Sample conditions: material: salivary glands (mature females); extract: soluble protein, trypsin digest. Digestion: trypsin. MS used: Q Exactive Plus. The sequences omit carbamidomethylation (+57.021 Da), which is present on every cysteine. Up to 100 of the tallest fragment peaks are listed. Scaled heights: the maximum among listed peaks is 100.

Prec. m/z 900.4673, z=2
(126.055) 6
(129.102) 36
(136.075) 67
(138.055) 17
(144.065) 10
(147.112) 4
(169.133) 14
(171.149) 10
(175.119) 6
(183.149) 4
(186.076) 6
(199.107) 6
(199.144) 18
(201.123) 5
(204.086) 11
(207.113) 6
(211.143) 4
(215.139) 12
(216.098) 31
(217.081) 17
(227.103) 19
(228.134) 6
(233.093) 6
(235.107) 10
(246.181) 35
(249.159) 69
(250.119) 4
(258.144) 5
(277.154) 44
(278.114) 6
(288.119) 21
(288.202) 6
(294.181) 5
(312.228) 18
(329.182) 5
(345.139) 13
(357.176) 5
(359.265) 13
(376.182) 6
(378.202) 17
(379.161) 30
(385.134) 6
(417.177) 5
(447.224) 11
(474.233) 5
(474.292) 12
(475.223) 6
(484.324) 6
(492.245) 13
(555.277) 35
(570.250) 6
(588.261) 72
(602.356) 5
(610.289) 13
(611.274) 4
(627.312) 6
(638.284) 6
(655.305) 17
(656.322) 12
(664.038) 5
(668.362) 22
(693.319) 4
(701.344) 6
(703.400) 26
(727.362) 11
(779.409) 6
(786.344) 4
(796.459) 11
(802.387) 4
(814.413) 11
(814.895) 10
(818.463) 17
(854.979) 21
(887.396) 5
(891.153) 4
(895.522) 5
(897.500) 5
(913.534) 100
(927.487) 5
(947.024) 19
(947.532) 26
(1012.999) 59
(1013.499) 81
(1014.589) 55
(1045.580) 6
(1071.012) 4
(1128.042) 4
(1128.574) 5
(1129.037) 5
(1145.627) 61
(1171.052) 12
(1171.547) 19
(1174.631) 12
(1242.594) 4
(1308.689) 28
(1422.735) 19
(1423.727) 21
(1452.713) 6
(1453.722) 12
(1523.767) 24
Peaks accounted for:
  246.181 y2
  359.265 y3
  474.292 y4
  602.356 y5
  703.400 y6
  913.534 y8
  1014.589 y9
  1145.627 y10
  1308.689 y11
  1422.735 y12
  1523.767 y13
  277.154 b2
  378.202 b3
  492.245 b4
  655.305 b5
  786.344 b6
  887.396 b7
  895.522 y8-H2O
  474.233 b4-H2O
  475.223 b4-NH3
  638.284 b5-NH3
  249.159 a2
  627.312 a5
  329.182 internal-LTN
  345.139 internal-TQD
  357.176 internal-QDI
  379.161 internal-TNY
  555.277 internal-PITQD
  668.362 internal-PITQDI
  136.075 Y immonium
  1423.727 y12 isotope
Proposed peptide: YLTNYMTPITQDIKV [firm]
Mods: none; Formula: C82H130N18O25S; Precursor mass error: +1.4 ppm; Intensity explained: 47%; Backbone bonds with an ion: 11 of 14; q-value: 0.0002; Neutral mass: 1798.920 Da